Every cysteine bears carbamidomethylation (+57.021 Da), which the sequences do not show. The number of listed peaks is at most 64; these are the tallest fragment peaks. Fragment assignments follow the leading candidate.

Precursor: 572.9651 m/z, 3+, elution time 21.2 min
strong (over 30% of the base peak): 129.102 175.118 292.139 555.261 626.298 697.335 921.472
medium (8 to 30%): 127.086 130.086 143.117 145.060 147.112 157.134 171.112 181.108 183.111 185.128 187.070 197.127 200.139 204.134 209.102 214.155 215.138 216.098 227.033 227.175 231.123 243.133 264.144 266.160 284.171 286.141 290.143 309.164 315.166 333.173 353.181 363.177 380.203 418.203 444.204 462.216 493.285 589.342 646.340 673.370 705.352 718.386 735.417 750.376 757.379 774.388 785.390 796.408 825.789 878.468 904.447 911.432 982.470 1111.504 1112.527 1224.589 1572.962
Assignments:
175.118 y1
290.143 y2
418.203 y3
555.261 y4
626.298 y5
697.335 y6
796.408 y7
911.432 y8
982.470 y9
1111.504 y10
1224.589 y11
309.164 b2
380.203 b3
493.285 b4
735.417 b6
921.472 b8
292.139 b2-NH3
363.177 b3-NH3
589.342 b5-NH3
718.386 b6-NH3
904.447 b8-NH3
143.117 VA-CO internal
157.134 AL-CO internal
171.112 VA internal
181.108 HA-CO internal
185.128 AL internal
187.070 AD internal
209.102 HA internal
215.138 LE-CO internal
227.175 LL internal
243.133 LE internal
286.141 ADV internal
Candidates: {"(+43.01)-KHALLEADVAAHQDR": 0.65, "K(+43.01)HALLEADVAAHQDR": 0.15}

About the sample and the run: Sample species: Homo sapiens. Sample details: strain: HepG2-NTCP-K7; material: cell extract; time: 5 min; extract: streptavidin bead pull-down, urea elution. The digestion used trypsin. The instrument was Orbitrap Exploris 480, and the fragmentation method was HCD.